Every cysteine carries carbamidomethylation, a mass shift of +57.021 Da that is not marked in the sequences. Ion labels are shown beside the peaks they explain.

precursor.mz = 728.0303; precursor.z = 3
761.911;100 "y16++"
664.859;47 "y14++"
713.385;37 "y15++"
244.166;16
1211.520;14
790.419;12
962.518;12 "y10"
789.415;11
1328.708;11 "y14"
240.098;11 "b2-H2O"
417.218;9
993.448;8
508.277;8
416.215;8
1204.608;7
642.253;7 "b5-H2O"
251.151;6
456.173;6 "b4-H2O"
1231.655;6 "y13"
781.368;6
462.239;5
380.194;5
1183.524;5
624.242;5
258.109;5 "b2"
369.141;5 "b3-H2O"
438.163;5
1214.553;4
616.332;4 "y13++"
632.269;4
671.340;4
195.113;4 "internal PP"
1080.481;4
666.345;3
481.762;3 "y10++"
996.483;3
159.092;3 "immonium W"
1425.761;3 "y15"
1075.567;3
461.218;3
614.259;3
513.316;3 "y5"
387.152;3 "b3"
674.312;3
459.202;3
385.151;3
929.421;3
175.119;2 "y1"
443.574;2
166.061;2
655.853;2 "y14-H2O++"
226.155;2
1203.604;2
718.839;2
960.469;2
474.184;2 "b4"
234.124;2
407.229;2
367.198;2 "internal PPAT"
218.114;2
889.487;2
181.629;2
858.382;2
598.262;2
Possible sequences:
- EQESWPPPPATPGASHPAAVR (confidence 99%)
PTMs: none | Formula: C97H144N28O30 | Monoisotopic mass: 2181.0603 Da | Mass error: +4.0 ppm | Matched intensity: 58% | Protein: N-acetylglucosamine-1-phosphodiester alpha-N-acetylglucosaminidase (Nagpa, A0A8C2QPA0) | Protein's organism: Cricetulus griseus

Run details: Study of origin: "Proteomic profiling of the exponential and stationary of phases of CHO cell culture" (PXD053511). The biological source of the sample is Cricetulus griseus. Sample details: strain: CHO-K1GS (non-antibody producing); material: cell pellet; medium: CD FortiCHO with 4 mM L-glutamine; treatment: cycloheximide before harvest; dose: 100 µg/ml for 5 min; time: 96 h (exponential phase). The digestion used trypsin. MS2 spectra: HCD, acquired on Orbitrap Eclipse.